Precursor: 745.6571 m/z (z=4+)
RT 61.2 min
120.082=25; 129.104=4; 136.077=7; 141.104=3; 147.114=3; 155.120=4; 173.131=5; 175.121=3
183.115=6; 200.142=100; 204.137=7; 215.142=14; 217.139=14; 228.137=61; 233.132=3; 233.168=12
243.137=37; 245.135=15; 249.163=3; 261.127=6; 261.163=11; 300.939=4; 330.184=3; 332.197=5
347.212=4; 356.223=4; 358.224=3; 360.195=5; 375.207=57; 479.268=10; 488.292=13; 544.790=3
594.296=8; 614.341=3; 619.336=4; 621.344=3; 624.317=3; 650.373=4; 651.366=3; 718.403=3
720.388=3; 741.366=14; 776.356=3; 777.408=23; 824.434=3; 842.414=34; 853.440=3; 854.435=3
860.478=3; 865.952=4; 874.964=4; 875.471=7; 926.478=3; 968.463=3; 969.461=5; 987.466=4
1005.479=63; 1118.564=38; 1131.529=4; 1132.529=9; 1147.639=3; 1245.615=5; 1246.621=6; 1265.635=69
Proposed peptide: IEIPYVLSILGHHSLTGGDTVGTTELEK
Probability correct: 60%
Fragment assignments:
129.104 → y1-18
136.077 → immonium Y
147.114 → y1
215.142 → a2
243.137 → b2
356.223 → b3
619.336 → y5
720.388 → y6
777.408 → y7
875.471 → y25^3+
Looks chimeric with: MIIYDTMAFLDR/2 at m/z 744.87, with y1 175.121, b2 245.135, y5 621.344, y7 853.440, y8 968.463, y9 1131.529

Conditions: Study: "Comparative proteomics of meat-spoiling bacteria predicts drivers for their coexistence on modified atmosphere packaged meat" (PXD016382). Experimental condition: material: bacterial cells; medium: meat simulation medium; time: exponential growth phase. Protein digestion was performed with trypsin. The instrument was Q Exactive HF-X, and the fragmentation method was HCD.